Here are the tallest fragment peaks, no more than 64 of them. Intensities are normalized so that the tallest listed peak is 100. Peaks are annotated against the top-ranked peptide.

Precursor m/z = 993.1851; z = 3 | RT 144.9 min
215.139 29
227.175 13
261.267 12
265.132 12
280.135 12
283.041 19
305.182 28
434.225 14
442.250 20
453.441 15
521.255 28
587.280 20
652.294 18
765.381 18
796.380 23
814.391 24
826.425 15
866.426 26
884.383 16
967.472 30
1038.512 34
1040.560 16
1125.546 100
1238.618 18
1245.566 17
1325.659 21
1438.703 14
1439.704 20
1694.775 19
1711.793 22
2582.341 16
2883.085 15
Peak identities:
y3 305.182
y4 434.225
y5 521.255
y6 652.294
y7 765.381
y8 866.426
y9 967.472
y10 1038.512
y11 1125.546
y12 1238.618
y13 1325.659
y14 1439.704
b2 215.139
b8 814.391
b10 1040.560
y17-NH3 1694.775
b8-H2O 796.380
int. II 227.175
Putative IDs:
* TLEGQDAVIIILGTNNSLSATTLMSEGTK - very high, 99%
PTMs: none | Formula: C126H217N33O47S | Precursor error: +0.3 ppm | Share of listed intensity explained: 68% | Backbone bonds with an ion: 15 of 28 | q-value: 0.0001 | Protein match: Biliverdin reductase B (BLVRB, A0A671VDX8) | Location: 65-93 | Taxon: Sparus aurata

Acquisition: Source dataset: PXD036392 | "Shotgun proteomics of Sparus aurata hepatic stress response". Organism of origin: Sparus aurata. Recorded for this sample: material: liver; trial: overcrowding; time: 54 days. Enzyme used for proteolysis: trypsin. The peptides were measured on Q Exactive.